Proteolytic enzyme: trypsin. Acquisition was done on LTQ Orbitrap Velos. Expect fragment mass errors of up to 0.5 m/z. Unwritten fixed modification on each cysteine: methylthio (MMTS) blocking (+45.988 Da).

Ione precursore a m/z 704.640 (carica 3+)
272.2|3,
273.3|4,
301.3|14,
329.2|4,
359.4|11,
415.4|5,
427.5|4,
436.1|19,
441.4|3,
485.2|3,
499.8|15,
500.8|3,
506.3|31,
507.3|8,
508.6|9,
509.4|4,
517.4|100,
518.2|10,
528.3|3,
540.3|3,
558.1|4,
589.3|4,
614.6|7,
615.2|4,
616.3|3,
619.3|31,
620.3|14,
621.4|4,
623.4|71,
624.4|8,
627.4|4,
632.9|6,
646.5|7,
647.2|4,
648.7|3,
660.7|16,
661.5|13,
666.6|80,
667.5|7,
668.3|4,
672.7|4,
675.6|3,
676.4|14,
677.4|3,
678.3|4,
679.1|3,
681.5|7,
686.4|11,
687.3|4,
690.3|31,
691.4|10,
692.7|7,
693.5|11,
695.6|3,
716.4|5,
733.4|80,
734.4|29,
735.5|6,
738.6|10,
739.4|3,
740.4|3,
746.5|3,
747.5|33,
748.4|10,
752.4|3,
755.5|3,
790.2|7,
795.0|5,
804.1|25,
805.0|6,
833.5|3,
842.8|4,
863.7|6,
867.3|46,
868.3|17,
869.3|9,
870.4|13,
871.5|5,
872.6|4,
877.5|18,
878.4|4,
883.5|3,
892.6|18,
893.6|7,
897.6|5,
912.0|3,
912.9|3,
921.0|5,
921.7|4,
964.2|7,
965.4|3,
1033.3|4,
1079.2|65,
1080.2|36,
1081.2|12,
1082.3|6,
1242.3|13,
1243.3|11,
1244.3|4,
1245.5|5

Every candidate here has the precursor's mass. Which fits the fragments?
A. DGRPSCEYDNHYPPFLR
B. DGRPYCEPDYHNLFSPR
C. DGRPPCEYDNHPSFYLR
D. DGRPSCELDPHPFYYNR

B = DGRPYCEPDYHNLFSPR. Looking at matched b and y ions, we get 5 for A, 26 for B, 10 for C and 7 for D.

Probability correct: 0.99
Peaks accounted for:
272.2 → y2
329.2 → b3
436.1 → y7^2+
506.3 → y4
507.3 → y4 iso1
517.4 → y8^2+
540.3 → b9^2+
589.3 → b5
619.3 → y5
620.3 → y5 iso1
623.4 → y10^2+
666.6 → y16^3+
690.3 → b11^2+
716.4 → y6-NH3
733.4 → y6
734.4 → y6 iso1
747.5 → b12^2+
804.1 → b13^2+
867.3 → b7
868.3 → b7 iso1
870.4 → y7
871.5 → y7 iso1
877.5 → b14^2+
892.6 → y14^2+
964.2 → b8
965.4 → b8 iso1
1079.2 → b9
1080.2 → b9 iso1
1242.3 → b10
1243.3 → b10 iso1
1245.5 → y10